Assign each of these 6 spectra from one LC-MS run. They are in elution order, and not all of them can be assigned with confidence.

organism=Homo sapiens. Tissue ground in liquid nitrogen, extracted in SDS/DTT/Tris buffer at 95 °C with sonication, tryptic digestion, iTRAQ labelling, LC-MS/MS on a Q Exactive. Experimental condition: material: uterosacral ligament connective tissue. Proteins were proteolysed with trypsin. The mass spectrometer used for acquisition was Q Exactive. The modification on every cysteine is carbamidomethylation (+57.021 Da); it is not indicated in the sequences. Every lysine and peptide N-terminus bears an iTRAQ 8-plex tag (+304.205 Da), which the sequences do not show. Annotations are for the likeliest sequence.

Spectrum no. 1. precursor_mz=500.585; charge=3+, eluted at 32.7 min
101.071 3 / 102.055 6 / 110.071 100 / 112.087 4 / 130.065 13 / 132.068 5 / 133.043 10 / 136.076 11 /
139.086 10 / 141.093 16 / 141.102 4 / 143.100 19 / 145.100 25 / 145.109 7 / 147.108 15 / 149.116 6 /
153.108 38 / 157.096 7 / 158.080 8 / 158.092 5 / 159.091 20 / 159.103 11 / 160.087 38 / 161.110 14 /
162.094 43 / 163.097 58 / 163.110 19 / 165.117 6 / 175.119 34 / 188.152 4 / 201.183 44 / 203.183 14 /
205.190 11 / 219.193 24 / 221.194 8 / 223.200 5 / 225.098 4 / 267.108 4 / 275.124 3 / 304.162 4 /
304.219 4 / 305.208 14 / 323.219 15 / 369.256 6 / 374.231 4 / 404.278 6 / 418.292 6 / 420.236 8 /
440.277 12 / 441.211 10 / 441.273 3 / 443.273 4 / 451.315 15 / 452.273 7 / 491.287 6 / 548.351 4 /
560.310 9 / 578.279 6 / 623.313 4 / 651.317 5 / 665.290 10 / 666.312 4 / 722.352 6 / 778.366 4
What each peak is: imm(E) = 102.055; imm(H) = 110.071; imm(R-NH3) = 112.087; imm(C(cam)) = 133.043; y_1-NH3 = 158.092; imm(W) = 159.091; y_1 = 175.119; y_2 = 304.162; y_3 = 441.211; b_1 = 491.287; y_4 = 578.279; a_2 = 623.313; b_2 = 651.317; b_3 = 722.352
Top candidate: WCALSHHER
Reliability: 0.65

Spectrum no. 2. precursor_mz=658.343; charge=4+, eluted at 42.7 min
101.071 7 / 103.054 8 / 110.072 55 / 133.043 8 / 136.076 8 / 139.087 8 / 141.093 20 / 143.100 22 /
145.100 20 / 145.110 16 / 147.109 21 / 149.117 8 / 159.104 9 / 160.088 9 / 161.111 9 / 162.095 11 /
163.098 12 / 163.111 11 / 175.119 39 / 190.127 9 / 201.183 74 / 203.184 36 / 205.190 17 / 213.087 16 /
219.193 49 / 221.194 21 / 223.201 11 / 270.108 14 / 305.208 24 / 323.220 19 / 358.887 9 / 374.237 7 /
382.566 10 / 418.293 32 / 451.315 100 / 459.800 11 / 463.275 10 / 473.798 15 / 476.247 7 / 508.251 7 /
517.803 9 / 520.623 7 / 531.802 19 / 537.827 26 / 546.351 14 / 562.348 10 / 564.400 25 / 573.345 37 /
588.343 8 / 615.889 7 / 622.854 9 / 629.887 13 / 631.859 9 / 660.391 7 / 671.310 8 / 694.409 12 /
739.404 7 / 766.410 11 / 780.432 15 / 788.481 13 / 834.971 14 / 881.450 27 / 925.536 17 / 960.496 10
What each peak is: imm(Q) = 101.071; imm(H) = 110.072; imm(C(cam)) = 133.043; int. PGD = 270.108; whole tag = 305.208; b_1 = 418.293; y_1 = 451.315; b_5++ = 463.275; y_5++ = 476.247; int. QLEH = 508.251; b_6++ = 531.802; b_2 = 546.351; y_2-NH3 = 562.348; b_7++ = 588.343; b_8-H2O++ = 622.854; b_8++ = 631.859; y_3 = 739.404; b_11++ = 766.410; b_4 = 788.481; b_5 = 925.536
Top candidate: IQLEHHISPGDFPDCQK isolated at M+1
Reliability: 0.99

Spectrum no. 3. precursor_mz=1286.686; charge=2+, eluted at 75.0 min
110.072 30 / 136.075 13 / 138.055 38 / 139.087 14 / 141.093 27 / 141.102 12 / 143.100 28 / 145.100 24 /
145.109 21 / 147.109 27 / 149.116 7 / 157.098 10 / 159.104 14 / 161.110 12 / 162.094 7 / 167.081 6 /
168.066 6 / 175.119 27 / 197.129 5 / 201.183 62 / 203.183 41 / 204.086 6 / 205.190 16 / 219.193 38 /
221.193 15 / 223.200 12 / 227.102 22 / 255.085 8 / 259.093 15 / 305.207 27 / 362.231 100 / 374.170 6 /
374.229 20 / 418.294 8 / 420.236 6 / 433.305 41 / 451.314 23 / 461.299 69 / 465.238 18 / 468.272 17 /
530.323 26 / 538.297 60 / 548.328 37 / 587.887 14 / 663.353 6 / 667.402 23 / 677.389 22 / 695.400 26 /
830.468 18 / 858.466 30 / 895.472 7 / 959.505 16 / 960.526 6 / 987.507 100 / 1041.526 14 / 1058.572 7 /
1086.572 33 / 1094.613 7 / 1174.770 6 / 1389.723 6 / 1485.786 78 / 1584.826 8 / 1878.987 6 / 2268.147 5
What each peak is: imm(H) = 110.072; imm(Y) = 136.075; y_1 = 175.119; int. VP = 197.129; b_1 = 362.231; a_2 = 433.305; b_2 = 461.299; b_3-H2O = 530.323; y_4 = 538.297; b_3 = 548.328; a_4 = 667.402; b_4-H2O = 677.389; b_4 = 695.400; a_5 = 830.468; b_5 = 858.466; a_6 = 959.505; b_6 = 987.507; y_9 = 1041.526; a_7 = 1058.572; b_7 = 1086.572; y_13 = 1485.786; y_14 = 1584.826
Top candidate: GVSFYEVPPHLFAVADTVYR isolated at M+1
Reliability: 0.99

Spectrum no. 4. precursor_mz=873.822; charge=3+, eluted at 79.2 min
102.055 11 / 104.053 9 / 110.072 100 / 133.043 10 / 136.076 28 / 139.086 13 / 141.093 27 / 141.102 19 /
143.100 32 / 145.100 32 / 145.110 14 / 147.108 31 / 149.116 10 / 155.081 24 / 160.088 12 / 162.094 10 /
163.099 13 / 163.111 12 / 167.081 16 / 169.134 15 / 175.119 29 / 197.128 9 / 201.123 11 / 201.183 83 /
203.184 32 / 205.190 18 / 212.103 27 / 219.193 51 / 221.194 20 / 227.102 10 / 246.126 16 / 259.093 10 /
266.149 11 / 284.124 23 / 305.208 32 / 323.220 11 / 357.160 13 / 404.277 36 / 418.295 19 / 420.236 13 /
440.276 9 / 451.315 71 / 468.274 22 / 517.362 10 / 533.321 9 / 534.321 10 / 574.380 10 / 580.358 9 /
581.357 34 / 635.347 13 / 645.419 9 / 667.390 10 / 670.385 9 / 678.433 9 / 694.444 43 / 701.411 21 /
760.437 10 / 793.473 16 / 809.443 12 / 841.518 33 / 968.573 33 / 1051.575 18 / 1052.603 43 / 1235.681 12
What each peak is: imm(E) = 102.055; imm(C(cam)) = 133.043; imm(Y) = 136.076; int. EPG = 284.124; int. PVC = 357.160; a_1 = 440.276; y_1 = 451.315; b_1 = 468.274; b_2 = 581.357; b_3 = 694.444; y_3 = 701.411; b_4 = 841.518; y_6 = 968.573; b_6 = 1052.603
Top candidate: YLIFPNPVCLEPGISYK isolated at M+1
Reliability: 0.99

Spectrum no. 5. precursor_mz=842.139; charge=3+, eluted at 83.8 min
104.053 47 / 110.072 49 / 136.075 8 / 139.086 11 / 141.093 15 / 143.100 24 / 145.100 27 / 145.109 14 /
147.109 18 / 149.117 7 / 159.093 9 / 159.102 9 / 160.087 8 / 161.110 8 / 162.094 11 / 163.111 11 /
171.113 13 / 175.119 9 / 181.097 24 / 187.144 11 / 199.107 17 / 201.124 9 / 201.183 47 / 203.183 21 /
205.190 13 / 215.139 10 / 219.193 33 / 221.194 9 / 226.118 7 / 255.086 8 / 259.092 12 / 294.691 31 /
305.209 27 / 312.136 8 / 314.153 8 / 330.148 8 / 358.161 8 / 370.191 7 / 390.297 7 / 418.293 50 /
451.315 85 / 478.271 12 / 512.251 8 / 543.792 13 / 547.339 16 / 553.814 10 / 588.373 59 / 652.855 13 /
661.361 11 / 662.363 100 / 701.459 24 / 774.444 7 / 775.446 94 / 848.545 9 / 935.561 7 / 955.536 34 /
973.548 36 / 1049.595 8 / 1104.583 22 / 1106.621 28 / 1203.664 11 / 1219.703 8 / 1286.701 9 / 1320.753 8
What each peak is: imm(M) = 104.053; imm(H) = 110.072; int. LG = 171.113; int. PT-H2O = 181.097; int. TL-CO = 187.144; int. PT = 199.107; int. VT = 201.124; int. TL = 215.139; y_2++ = 294.691; whole tag = 305.209; int. PTM-H2O = 312.136; int. PTM = 330.148; int. EDL = 358.161; a_1 = 390.297; b_1 = 418.293; y_1 = 451.315; b_2 = 547.339; y_7++ = 553.814; y_2 = 588.373; b_3 = 662.363; y_3 = 701.459; b_4 = 775.446; y_5 = 935.561; b_6-H2O = 955.536; b_6 = 973.548; y_6 = 1049.595; b_7 = 1104.583; y_7 = 1106.621; b_8 = 1203.664; y_8 = 1219.703; b_9-H2O = 1286.701; y_9 = 1320.753
Top candidate: IEDLPTMVTLGNSFLHK isolated at M+1
Reliability: 0.99

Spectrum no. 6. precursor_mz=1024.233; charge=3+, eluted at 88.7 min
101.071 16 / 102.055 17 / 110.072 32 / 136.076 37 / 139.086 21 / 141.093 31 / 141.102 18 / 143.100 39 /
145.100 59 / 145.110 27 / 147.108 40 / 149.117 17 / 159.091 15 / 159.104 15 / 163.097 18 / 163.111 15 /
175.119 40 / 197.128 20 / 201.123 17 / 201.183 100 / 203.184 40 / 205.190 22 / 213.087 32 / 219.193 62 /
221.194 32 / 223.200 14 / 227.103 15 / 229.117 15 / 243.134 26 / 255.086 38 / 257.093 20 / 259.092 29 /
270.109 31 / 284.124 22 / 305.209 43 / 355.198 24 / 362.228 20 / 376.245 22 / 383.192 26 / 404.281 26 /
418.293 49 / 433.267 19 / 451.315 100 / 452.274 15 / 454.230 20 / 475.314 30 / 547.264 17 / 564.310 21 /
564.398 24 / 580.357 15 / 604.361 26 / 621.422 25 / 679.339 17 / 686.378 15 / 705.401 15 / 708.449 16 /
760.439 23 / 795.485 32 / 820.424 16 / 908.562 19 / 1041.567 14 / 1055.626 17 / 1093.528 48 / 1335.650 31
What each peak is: imm(E) = 102.055; whole tag = 305.209; b_1 = 362.228; int. LPN[Deamidated]G = 383.192; y_1 = 451.315; b_2 = 475.314; y_2 = 564.398; b_3 = 604.361; y_3 = 621.422; b_4 = 705.401; y_4 = 708.449; y_5 = 795.485; y_6 = 908.562; y_7 = 1055.626; b_8 = 1093.528; b_10 = 1335.650
Top candidate: GIETGSEDLEILPN[Deamidated]GLAFISSGLK isolated at M+1
Reliability: 0.60
Alternative assignments: GIETGSEDLEILPNGLAFISSGLK isolated at M+2 (0.25)
Either deamidation, or the instrument picked a heavier isotope.